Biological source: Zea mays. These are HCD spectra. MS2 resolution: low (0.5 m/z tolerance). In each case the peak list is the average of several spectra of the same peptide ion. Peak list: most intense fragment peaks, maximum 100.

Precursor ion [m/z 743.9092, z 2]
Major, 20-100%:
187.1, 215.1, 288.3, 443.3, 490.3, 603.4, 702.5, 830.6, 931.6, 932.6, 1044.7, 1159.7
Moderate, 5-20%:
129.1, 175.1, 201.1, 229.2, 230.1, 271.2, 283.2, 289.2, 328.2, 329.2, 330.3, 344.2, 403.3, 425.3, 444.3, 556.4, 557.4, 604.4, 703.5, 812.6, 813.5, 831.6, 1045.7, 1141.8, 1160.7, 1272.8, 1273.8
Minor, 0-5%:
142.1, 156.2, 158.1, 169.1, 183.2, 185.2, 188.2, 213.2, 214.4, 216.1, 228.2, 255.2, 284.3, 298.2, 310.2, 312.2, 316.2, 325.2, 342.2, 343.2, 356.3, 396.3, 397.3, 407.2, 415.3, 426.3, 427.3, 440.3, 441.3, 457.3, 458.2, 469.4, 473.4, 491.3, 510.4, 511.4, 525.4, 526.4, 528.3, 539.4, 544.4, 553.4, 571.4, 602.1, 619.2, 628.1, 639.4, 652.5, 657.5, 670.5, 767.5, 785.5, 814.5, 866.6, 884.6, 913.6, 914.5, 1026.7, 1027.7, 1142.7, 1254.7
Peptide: DVLDLTQVLSDIR
P(correct): 99%
Modified residues: none
Chemical formula: C64H111N17O23
Theoretical neutral mass: 1485.8039 Da
Matched intensity: 81%
Bonds covered: 11 of 12
Order taken from the database: D1-V2
Annotation: 288.3 -> y2; 931.6 -> y8; 187.1 -> a2; 215.1 -> b2; 1159.7 -> y10; 830.6 -> y7; 702.5 -> y6; 603.4 -> y5; 1044.7 -> y9; 443.3 -> b4; 490.3 -> y4; 932.6 -> y8+i; 1160.7 -> y10+i; 1272.8 -> y11; 175.1 -> y1; 328.2 -> b3; 831.6 -> y7+i; 813.5 -> y7-NH3; 1045.7 -> y9+i; 403.3 -> y3; 703.5 -> y6+i; 425.3 -> b4-H2O; 604.4 -> y5+i; 556.4 -> b5; 812.6 -> y7-H2O; 1141.8 -> y10-H2O; 1273.8 -> y11+i; 444.3 -> b4+i; 271.2 -> y2-NH3; 639.4 -> b6-H2O; 1026.7 -> y9-H2O; 657.5 -> b6; 491.3 -> y4+i; 914.5 -> y8-NH3; 528.3 -> a5; 884.6 -> b8; 415.3 -> a4; 767.5 -> b7-H2O; 866.6 -> b8-H2O; 913.6 -> y8-H2O; 310.2 -> b3-H2O; 785.5 -> b7; 158.1 -> y1-NH3; 426.3 -> b4-H2O+i; 1254.7 -> y11-H2O; 473.4 -> y4-NH3; 814.5 -> y7-NH3+i